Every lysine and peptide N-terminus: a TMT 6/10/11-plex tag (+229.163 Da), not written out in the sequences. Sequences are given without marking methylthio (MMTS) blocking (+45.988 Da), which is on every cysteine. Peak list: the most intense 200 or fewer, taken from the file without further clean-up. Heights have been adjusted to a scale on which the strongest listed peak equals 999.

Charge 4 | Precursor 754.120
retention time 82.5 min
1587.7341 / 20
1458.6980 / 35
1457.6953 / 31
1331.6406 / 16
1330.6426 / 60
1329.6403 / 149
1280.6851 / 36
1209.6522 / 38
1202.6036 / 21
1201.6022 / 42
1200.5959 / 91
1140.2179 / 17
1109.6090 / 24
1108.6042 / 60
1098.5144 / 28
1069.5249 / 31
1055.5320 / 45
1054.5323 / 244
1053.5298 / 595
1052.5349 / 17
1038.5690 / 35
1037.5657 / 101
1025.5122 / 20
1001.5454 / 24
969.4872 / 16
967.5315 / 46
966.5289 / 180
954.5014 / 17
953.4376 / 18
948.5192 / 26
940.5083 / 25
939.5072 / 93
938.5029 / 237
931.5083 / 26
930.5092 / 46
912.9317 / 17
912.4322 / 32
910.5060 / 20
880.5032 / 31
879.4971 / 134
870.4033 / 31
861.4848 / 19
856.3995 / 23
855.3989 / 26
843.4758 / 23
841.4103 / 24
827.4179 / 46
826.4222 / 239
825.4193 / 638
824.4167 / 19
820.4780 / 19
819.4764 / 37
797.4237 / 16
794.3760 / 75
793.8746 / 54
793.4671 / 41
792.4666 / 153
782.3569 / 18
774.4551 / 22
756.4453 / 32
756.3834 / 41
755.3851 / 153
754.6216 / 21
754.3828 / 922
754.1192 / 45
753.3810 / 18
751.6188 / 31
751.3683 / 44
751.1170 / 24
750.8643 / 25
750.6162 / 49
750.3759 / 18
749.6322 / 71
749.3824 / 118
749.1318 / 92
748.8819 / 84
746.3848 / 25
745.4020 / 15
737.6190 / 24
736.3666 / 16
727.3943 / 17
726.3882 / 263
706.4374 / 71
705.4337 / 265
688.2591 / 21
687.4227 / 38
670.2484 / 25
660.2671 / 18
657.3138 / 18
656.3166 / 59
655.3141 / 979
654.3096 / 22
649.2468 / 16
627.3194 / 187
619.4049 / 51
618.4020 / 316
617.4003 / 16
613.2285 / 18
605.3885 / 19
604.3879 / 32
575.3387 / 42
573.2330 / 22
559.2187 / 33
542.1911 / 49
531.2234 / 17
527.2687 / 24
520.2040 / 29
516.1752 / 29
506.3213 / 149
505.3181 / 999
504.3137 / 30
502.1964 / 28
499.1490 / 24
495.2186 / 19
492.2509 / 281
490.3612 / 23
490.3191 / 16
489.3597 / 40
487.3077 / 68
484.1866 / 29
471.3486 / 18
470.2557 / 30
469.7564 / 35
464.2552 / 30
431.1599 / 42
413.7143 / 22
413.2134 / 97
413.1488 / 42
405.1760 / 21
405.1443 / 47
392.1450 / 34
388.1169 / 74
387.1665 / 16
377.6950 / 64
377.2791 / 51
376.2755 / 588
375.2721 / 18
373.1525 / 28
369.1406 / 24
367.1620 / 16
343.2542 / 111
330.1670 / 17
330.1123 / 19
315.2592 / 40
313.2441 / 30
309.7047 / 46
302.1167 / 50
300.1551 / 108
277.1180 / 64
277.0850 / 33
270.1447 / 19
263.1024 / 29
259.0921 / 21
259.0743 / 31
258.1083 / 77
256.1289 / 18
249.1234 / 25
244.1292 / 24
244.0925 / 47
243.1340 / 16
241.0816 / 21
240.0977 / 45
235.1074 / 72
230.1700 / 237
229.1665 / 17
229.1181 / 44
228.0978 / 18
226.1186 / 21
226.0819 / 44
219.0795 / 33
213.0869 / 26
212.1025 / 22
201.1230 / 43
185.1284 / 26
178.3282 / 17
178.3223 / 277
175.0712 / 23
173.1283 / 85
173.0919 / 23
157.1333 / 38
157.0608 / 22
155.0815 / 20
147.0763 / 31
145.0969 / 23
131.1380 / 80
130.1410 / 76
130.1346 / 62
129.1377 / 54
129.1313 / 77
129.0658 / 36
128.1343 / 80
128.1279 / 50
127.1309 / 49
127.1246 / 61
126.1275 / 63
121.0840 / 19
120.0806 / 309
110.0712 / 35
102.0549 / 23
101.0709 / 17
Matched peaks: y1 +K = 376.2755, y2 +E = 505.3181, y3 +L = 618.4020, y3++ = 309.7047, y4 +S = 705.4337, y5 +S = 792.4666, y6 +S = 879.4971, y7 +S = 966.5289, y8 +A = 1037.5657, y9 +A = 1108.6042, y10 +T = 1209.6522, y11 +A = 1280.6851, b1 +L = 343.2542, b2 +C = 492.2509, b3 +Y = 655.3141, b5 +VA = 825.4193, b6 +L = 938.5029, b7 +D = 1053.5298, b8 +F = 1200.5959, b9 +E = 1329.6403, b10 +Q = 1457.6953, y2-H2O = 487.3077, y4-H2O = 687.4227, y5-H2O = 774.4551, y6-H2O = 861.4848, y7-H2O = 948.5192, b4-H2O = 736.3666, a1 = 315.2592, a2 = 464.2552, a3 = 627.3194, a5 = 797.4237, a6 = 910.5060, prec++++ = 754.1192, int AT-CO = 145.0969, int SS-CO = 147.0763, int AT-H2O = 155.0815, int SS-H2O = 157.0608, int AL-CO = 157.1333, int AT = 173.0919, int SL-CO = 173.1283, int SS = 175.0712, int AL = 185.1284, int SL = 201.1230, int M(ox)A = 219.0795, int ATA-H2O = 226.1186, int LD = 229.1181, int DF-CO = 235.1074, int EQ-H2O = 240.0977, int LE = 243.1340, int ATA = 244.1292, int FE-CO = 249.1234, int EQ = 258.1083, int EM(ox)-H2O = 259.0743, int DF = 263.1024, int EM(ox) = 277.0850, int FE = 277.1180, int ALD = 300.1551, int SLE = 330.1670, int FEQ-H2O = 387.1665, int DFE = 392.1450, int QEM(ox) = 405.1443, int FEQ = 405.1760, int DFEQ = 520.2040, imm Q = 101.0709, imm E = 102.0549, imm F = 120.0806, tag ion = 230.1700, tag reporter = 126.1275, tag reporter = 127.1246, tag reporter = 127.1309, tag reporter = 128.1279, tag reporter = 128.1343, tag reporter = 129.1313, tag reporter = 129.1377, tag reporter = 130.1346, tag reporter = 130.1410, tag reporter = 131.1380, imm F iso1 = 121.0840, y1 iso1 = 377.2791, y2 iso1 = 506.3213, y3 iso1 = 619.4049, b3 iso1 = 656.3166, b3 iso2 = 657.3138, y4 iso1 = 706.4374, y5 iso1 = 793.4671, b5 iso1 = 826.4222, y6 iso1 = 880.5032, b6 iso1 = 939.5072, b6 iso2 = 940.5083, y7 iso1 = 967.5315, y8 iso1 = 1038.5690, b7 iso1 = 1054.5323, b7 iso2 = 1055.5320, y9 iso1 = 1109.6090, b8 iso1 = 1201.6022, b8 iso2 = 1202.6036, b9 iso1 = 1330.6426, b9 iso2 = 1331.6406, b10 iso1 = 1458.6980
Possible sequences: {"LCYVALDFEQEM(ox)ATAASSSSLEK": 0.99}
Mods: oxidation on M12
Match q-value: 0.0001

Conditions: Sample origin: Mus musculus. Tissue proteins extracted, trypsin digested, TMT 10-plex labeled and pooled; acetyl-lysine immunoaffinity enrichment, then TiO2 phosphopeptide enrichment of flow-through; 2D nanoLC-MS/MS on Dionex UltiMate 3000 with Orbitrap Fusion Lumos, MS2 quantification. Sample conditions: strain: C57BL/6J; material: quadriceps muscle; extract: TiO2 phosphopeptide enrichment (acetyl-lysine flow-through); sex: male; mixed groups: young, aged, aged + Corylin, pooled reference. Digest: trypsin. The experiment used Orbitrap Fusion Lumos as its mass spectrometer.